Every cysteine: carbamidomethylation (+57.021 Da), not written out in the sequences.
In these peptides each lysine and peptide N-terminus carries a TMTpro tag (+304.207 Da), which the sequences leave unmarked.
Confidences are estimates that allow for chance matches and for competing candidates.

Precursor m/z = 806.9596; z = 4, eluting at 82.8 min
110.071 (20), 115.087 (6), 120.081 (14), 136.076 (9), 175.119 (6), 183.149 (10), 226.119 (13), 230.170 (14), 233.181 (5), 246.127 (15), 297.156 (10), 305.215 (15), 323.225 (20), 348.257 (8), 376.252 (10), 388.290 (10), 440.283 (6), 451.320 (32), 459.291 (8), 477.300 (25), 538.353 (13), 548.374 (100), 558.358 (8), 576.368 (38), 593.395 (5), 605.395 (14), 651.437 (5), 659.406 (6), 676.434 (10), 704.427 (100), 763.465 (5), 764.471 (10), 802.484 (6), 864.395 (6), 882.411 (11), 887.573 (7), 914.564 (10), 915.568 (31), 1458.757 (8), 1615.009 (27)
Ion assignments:
QP internal: 226.119
PQA internal: 297.156
whole tag: 305.215
a1: 348.257
b1: 376.252
y1: 451.320
b2-H2O: 459.291
b2: 477.300
y2: 548.374
b3-H2O: 558.358
b3: 576.368
y3-NH3: 659.406
y3: 676.434
b4: 704.427
y4: 763.465
b6: 914.564
Putative peptide: ATVQPLPQATGPSNQPSLLASVSQPK
Estimated probability: 0.90
Matched intensity: 59%
Backbone bonds with an ion: 9 of 25
Measured neutral mass: 3223.809 Da
Order taken from the database: P5-L6, P7-V22

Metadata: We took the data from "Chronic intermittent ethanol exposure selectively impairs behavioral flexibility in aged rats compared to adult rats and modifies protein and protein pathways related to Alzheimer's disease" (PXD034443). Organism: Rattus norvegicus. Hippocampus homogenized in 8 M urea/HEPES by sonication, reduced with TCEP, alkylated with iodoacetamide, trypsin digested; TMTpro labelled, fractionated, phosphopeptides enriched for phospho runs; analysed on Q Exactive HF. Experimental condition: material: hippocampus; time: young adult (8 weeks old at start); tmt mix: ethanol gavage and water gavage rats; fraction: 12. Protein cleavage by trypsin. The data come from Q Exactive HF.